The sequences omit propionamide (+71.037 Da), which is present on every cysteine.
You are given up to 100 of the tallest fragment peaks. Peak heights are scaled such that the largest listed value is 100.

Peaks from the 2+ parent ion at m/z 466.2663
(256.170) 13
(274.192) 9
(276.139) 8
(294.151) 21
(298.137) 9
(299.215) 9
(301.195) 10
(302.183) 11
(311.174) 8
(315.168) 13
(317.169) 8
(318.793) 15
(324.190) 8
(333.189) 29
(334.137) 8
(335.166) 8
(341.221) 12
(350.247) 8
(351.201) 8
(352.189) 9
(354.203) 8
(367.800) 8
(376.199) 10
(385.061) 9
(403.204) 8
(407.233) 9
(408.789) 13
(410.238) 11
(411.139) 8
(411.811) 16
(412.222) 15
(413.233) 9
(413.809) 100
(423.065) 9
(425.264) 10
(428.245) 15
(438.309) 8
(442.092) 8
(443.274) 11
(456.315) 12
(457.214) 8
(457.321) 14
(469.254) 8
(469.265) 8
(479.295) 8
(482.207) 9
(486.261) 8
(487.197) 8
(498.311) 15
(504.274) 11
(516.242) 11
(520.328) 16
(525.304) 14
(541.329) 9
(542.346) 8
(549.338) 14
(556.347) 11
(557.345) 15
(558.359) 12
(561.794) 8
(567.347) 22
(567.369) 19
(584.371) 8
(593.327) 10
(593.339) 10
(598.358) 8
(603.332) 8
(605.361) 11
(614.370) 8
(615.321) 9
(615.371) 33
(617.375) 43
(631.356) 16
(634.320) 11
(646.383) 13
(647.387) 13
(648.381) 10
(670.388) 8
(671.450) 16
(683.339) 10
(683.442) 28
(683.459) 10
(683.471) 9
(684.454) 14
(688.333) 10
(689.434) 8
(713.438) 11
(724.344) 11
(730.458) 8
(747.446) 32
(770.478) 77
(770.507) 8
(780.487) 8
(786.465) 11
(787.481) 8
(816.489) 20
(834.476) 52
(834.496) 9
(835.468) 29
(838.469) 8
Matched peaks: 256.170 is a3; 276.139 is y2-H2O; 294.151 is y2; 407.233 is y3; 412.222 is b4; 525.304 is b5; 631.356 is y5-NH3; 648.381 is y5; 683.442 is y6-CH4SO; 747.446 is y6; 770.478 is y7-CH4SO; 834.476 is y7
Call: PSVQLLM[Oxidation]K (0.85) / other (0.15)
PTMs: oxidation on M7
Formula: C41H74N10O12S
Error: -3.0 ppm
Matched intensity: 21%
Backbone bonds with an ion: 6 of 7
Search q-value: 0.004
Protein's organism: Homo sapiens
Observed mass: 930.518 Da

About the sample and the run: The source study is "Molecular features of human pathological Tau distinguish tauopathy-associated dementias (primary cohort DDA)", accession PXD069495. Sample from Homo sapiens. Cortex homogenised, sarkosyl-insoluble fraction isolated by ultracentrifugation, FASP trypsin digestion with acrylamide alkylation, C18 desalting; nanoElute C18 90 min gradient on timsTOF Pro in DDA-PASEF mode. Conditions of this sample: material: cerebral cortex; clinical group: chronic traumatic encephalopathy; extract: sarkosyl-insoluble fraction. Protein cleavage by trypsin. The data come from timsTOF Pro.